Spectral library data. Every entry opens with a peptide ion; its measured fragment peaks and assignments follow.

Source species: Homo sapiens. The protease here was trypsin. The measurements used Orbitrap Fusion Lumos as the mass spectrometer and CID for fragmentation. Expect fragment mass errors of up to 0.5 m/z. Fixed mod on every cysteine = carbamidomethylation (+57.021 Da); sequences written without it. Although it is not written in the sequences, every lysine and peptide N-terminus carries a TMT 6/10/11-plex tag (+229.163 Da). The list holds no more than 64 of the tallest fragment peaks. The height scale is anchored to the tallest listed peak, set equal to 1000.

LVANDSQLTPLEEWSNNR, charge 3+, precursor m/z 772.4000
1246.66 <36> y10 13C
1245.69 <148> y10
1172.65 <61> b9 13C
1171.76 <582> b9
1170.78 <34>
1145.65 <74> y9 13C
1144.65 <845> y9
1127.65 <101> y9-NH3
1126.67 <48> y9-H2O
1070.78 <295> b8
1047.58 <49> y8
958.47 <35> b7 13C
957.61 <318> b7
956.88 <128>
934.48 <148> y7
913.64 <156> b14^2
904.68 <50> b14-H2O^2
901.71 <59>
866.83 <60>
855.52 <77>
829.54 <68> b6
820.52 <115> b13^2
811.53 <48>
805.46 <141> y6
802.60 <38>
763.30 <60>
760.75 <183>
755.83 <73>
754.53 <51>
752.27 <97>
751.18 <73>
748.43 <106>
743.98 <49> y12^2
742.51 <198> b5
736.40 <37>
699.48 <158>
691.55 <57> b11^2
689.45 <119>
679.95 <81> y11^2
676.44 <168> y5
672.92 <38>
655.38 <35>
627.45 <47> b4
626.02 <101> b10-H2O^2
623.34 <165> y10^2
622.32 <88>
614.41 <36> y10-H2O^2
586.40 <1000> b9^2
577.59 <148> b9-H2O^2
573.38 <60>
572.77 <650> y9^2
564.36 <78>
563.59 <80>
535.86 <524> b8^2
513.47 <43> b3
490.28 <227> y4
479.34 <87> b7^2
470.35 <98>
469.27 <91>
442.40 <101> b2
415.34 <51>
406.32 <51>
403.27 <99> y3
371.72 <42>
Match confidence: 99%

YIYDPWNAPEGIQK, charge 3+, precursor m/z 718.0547
1280.71 <12>
1279.82 <18>
1277.77 <14>
1276.83 <17>
1260.73 <15>
1253.73 <35>
1252.73 <178> b8
1205.81 <26>
1181.68 <35> b7
1113.80 <11>
1067.61 <38> b6
1000.65 <23>
999.67 <13>
971.69 <21> y7
901.66 <25> y6 13C
900.63 <188> y6
888.78 <16>
881.54 <11>
880.29 <11>
825.98 <11>
825.07 <154> b12^2
816.41 <30>
811.05 <28>
803.46 <14>
785.45 <11> b4 13C
784.50 <65> b4
768.56 <39> b11^2
759.74 <36>
758.49 <10>
757.41 <14>
709.11 <56>
706.45 <13>
701.56 <14>
700.37 <21>
695.98 <17>
694.13 <14>
686.04 <1000>
685.12 <22> y10^2
677.72 <20>
676.85 <29>
674.52 <53> y4
646.17 <13>
628.24 <12>
626.95 <313> b8^2
618.50 <15>
617.66 <28>
591.44 <61> b7^2
543.44 <34> y8^2
534.29 <19>
525.39 <16>
505.31 <19> y2 13C
504.40 <187> y2
487.25 <16>
486.31 <62>
450.87 <242> y6^2
441.70 <23>
435.26 <14>
398.26 <22>
397.26 <17>
376.32 <60> y1
369.25 <17>
345.23 <11>
284.17 <16>
230.25 <12>
Match confidence: 99%